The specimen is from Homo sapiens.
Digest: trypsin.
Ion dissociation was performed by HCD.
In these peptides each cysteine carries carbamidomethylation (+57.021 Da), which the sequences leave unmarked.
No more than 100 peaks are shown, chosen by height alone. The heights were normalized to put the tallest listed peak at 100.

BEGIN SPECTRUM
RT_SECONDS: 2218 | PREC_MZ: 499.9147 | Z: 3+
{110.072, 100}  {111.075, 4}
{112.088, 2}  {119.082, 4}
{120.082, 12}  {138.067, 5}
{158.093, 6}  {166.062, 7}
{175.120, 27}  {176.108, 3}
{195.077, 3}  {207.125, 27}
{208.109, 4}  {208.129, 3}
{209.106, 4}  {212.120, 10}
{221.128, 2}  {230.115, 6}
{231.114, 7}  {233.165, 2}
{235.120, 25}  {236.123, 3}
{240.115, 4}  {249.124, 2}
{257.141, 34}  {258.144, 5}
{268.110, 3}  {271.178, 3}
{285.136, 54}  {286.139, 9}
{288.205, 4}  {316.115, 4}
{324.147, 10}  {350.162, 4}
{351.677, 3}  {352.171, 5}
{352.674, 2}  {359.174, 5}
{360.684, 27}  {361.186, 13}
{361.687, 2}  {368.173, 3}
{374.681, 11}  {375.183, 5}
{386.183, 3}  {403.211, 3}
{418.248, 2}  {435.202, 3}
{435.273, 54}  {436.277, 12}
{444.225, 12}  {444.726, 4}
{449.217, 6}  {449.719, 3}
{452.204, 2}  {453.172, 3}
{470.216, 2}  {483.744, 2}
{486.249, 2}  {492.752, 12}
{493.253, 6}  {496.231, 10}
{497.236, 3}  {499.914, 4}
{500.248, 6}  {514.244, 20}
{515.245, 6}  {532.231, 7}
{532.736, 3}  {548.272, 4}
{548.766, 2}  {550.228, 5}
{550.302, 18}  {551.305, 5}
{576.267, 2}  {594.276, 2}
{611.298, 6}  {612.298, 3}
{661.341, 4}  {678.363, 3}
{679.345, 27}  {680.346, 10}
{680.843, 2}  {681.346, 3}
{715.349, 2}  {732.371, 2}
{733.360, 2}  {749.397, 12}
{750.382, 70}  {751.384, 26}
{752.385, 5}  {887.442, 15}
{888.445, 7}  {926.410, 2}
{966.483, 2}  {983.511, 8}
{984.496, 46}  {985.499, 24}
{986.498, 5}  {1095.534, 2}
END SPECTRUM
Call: HFTQPHAQ[+0.9840]DFLR
ID confidence: very strong
Alternative assignments: none
PTMs: deamidation on Q8
Monoisotopic mass: 1496.7161 Da
Mass error: +4.1 ppm
Explained intensity: 83%
Backbone bonds with an ion: 10 of 11
Organism: Homo sapiens
Observed mass: 1496.722 Da
Order taken from the database: H1-F2
Fragment matches:
- immonium H, 110.072
- immonium H isotope, 111.075
- immonium R-NH3, 112.088
- immonium F, 120.082
- y1-NH3, 158.093
- y1, 175.120
- int(PH-CO), 207.125
- int(PH-CO) isotope, 208.129
- int(HA), 209.106
- int(FT-CO), 221.128
- int(TQ), 230.115
- int(FT-H2O), 231.114
- int(PH), 235.120
- int(PH) isotope, 236.123
- int(FT), 249.124
- a2, 257.141
- a2 isotope, 258.144
- y2-NH3, 271.178
- b2, 285.136
- b2 isotope, 286.139
- y2, 288.205
- int(AQ[+0.9840]D), 316.115
- b3-H2O, 368.173
- b6 2+, 374.681
- b6 2+ isotope, 375.183
- b3, 386.183
- y3-NH3, 418.248
- int(PHAQ[+0.9840]), 435.202
- y3, 435.273
- y3 isotope, 436.277
- y7 2+, 444.225
- y7 2+ isotope, 444.726
- int(HAQ[+0.9840]D), 453.172
- y8-H2O 2+, 483.744
- a4, 486.249
- y8 2+, 492.752
- y8 2+ isotope, 493.253
- b4-H2O, 496.231
- b4-H2O isotope, 497.236
- p 3+, 499.914
- p 3+ isotope, 500.248
- b4, 514.244
- b4 isotope, 515.245
- b9 2+, 532.231
- b9 2+ isotope, 532.736
- y9-NH3 2+, 548.272
- int(PHAQ[+0.9840]D), 550.228
- y4, 550.302
- y4 isotope, 551.305
- b5-NH3, 594.276
- b5, 611.298
- b5 isotope, 612.298
- y5, 679.345
- y5 isotope, 680.346
- y5 2nd isotope, 681.346
- y6-H2O, 732.371
- y6-NH3, 733.360
- y6, 750.382
- y6 isotope, 751.384
- y6 2nd isotope, 752.385
- y7, 887.442
- y7 isotope, 888.445
- y8-H2O, 966.483
- y8, 984.496
- y8 isotope, 985.499
- y8 2nd isotope, 986.498
- y9-NH3, 1095.534